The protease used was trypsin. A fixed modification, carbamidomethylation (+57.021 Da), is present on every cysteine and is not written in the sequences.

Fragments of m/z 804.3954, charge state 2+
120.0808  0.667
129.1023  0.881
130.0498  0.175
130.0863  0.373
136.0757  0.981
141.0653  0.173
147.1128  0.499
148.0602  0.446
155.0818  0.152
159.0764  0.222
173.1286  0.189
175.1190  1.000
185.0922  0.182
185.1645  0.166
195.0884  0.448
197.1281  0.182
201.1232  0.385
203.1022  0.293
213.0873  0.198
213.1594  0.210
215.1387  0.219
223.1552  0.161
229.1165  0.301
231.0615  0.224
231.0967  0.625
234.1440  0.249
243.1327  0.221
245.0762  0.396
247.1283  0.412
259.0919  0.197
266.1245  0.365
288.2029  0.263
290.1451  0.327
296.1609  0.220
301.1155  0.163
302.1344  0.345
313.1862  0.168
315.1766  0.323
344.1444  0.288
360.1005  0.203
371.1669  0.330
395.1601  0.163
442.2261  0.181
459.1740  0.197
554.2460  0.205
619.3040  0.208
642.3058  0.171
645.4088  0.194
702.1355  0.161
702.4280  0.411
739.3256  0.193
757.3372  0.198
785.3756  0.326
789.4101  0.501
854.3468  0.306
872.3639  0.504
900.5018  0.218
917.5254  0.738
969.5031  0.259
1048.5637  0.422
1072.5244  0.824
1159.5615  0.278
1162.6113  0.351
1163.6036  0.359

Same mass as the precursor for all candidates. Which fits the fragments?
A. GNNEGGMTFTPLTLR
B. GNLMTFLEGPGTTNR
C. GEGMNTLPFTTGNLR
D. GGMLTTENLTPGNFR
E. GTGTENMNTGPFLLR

GTGTENMNTGPFLLR (E). b and y ions matched: 2 for A, 1 for B, 2 for C, 1 for D and 8 for E.

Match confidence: 0.99
Annotation: 175.1190 [y1], 288.2029 [y2], 645.4088 [y5], 702.4280 [y6], 917.5254 [y8], 1048.5637 [y9], 1162.6113 [y10], 159.0764 [b2], 900.5018 [y8-NH3], 141.0653 [b2-H2O], 120.0808 [imm F]